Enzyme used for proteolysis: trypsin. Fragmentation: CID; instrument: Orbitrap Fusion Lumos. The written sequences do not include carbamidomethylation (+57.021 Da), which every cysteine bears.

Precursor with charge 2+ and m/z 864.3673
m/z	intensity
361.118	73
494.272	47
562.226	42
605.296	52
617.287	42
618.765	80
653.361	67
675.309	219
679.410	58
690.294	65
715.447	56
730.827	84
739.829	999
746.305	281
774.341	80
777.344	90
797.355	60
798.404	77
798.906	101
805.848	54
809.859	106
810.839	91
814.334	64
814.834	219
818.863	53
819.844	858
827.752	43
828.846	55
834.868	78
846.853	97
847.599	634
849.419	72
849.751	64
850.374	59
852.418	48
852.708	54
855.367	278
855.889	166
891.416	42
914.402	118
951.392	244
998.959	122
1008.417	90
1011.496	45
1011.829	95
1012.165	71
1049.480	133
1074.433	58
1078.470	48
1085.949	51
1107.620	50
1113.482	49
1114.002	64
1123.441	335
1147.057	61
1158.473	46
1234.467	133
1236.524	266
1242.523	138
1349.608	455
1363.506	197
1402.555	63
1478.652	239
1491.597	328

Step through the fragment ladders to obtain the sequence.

At charge 2+, a precursor m/z of 864.3673 gives a neutral mass of 1726.720 Da.

We read the y series from the C-terminus, starting from water plus a proton (19.018):
y 605.296: +586.278 = a gap, not read here
y 777.344: +172.048 = possibly D + G (order not shown)
y 914.402: +137.058 = H
y 1074.433: +160.031 = C(+57.02)
y 1234.467: +160.034 = C(+57.02)
y 1363.506: +129.039 = E
y 1491.597: +128.091 = K
Last y ion to whole peptide (MH+): 236.13 = possibly H + V (order not shown)

b-ion ladder, read starting at the N-terminus, from a single proton (1.007):
b 494.272: +493.265 = a gap, not read here
b 814.334: +320.062 = a mass that would fit C(+57.02) + C(+57.02)
b 951.392: +137.058 = H
b 1008.417: +57.025 = G
b 1123.441: +115.024 = D
b 1236.524: +113.083 = L/I
b 1349.608: +113.084 = L/I
b 1478.652: +129.044 = E
Interval from the last b ion to the full peptide (MH+ less H2O): 231.06 = possibly A + C(+57.02) (order not shown)

So far the sequence reads [236.13 Da]KECCHGDLLE[231.06 Da], with masses in place of the unread parts. L is written for L/I.

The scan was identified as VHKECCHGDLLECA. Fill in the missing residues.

236.13 Da is VH, whose residues add up to 236.127.
231.06 Da is C[Carbamidomethyl]A, whose residues add up to 231.068.
Peptide mass: 1726.723 Da (calculated).

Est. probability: 0.99
Marked peaks: y5 = 605.296; y7 = 777.344; y8 = 914.402; y9 = 1074.433; y10 = 1234.467; y11 = 1363.506; y12 = 1491.597; y12++ = 746.305; y13++ = 814.834; b4 = 494.272; b6 = 814.334; b7 = 951.392; b8 = 1008.417; b9 = 1123.441; b9++ = 562.226; b10 = 1236.524; b10++ = 618.765; b11 = 1349.608; b11++ = 675.309; b12 = 1478.652; b12++ = 739.829; b13++ = 819.844; y3-H2O = 361.118; b12-H2O++ = 730.827; b13-H2O++ = 810.839; precursor-H2O++ = 855.367